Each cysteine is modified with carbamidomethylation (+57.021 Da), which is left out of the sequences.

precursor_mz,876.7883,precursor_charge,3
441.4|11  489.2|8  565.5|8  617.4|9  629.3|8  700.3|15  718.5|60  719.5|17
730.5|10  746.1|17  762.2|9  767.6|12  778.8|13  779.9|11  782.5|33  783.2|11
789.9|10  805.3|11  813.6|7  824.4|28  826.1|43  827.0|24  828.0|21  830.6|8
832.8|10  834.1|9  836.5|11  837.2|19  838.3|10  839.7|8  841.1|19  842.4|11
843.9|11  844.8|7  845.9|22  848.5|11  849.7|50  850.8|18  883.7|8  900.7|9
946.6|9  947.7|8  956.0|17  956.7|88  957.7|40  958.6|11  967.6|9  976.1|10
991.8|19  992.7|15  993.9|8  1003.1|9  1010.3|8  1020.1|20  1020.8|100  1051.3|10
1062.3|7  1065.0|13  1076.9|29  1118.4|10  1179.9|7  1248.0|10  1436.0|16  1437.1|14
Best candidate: ETVM(+15.99)LGAFISKPSASHPSGSGTVVPR
Estimated confidence: 0.90
Other possibilities: none in contention
Molecular formula: C114H186N32O37S
Calculated monoisotopic mass: 2627.3377 Da
Precursor mass error: +2.0 ppm
Cleavages seen: 8 of 25
From protein: Long intergenic non-protein coding RNA 954 (LINC00954, A0A8V0XAA5)
Location: 703-728
Taxon: Gallus gallus
Residues the ladder does not order: E1-M4, F8-I9, P12-H16, P17-R26
Peak assignments: 956.7 is y10; 1436.0 is y15; 782.5 is y16^2; 826.1 is y17^2; 956.0 is y19^2; 991.8 is y20^2; 1020.1 is y21^2; 1076.9 is y22^2; 837.2 is b16^2; 629.3 is b6-H2O; 718.5 is b7 or y15^2; 1437.1 is y15 isotope

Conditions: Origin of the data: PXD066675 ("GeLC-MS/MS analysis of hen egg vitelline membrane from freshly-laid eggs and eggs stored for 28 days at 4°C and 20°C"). Species of origin: Gallus gallus. The study asks how the proteome of the hen egg vitelline membrane changes during 28 days of egg storage at 4 °C and at 20 °C. Membranes from freshly laid eggs and from stored eggs were pooled (six pools of four eggs per condition) and analysed by label-free GeLC-MS/MS in technical triplicate. The proteins had been digested by trypsin. Instrument | LTQ Orbitrap Velos. MS2 resolution: low (0.5 m/z tolerance).